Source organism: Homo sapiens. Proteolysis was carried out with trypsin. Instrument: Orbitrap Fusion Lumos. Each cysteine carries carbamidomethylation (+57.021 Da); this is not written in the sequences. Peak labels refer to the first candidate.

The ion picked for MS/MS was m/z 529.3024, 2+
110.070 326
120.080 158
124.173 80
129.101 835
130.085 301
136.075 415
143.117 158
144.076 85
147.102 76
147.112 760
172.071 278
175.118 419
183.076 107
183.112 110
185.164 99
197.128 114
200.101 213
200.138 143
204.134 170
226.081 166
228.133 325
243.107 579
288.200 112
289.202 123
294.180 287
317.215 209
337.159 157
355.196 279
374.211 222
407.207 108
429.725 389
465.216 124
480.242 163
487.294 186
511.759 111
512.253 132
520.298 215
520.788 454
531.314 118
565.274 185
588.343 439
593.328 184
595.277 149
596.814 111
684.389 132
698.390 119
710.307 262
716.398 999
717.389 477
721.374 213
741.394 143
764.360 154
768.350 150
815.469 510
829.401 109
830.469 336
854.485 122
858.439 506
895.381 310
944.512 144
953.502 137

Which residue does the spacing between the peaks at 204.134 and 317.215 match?
Taking the difference yields 113.081, in agreement with leucine or isoleucine (L/I), residue mass 113.084.

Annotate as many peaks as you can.
147.11 [y1]; 204.13 [y2]; 317.22 [y3]; 717.39 [y6]; 830.47 [y7]; 228.13 [b2]; 741.39 [b6]; 854.49 [b7]; 129.10 [y1-H2O]; 130.09 [y1-NH3]; 200.14 [a2]; 520.30 [p-H2O^2]; 520.79 [p-NH3^2]

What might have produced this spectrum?
QVIREDLGK
Est. probability: 0.98

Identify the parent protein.
AarF domain-containing protein kinase 1 (ADCK1, Q86TW2), residues 139 to 147.

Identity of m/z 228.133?
The peak at m/z 228.133 is assigned to b2, which represents the first 2 residues (QV), charge 1+.

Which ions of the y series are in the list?
y1, y2, y3, y6 and y7.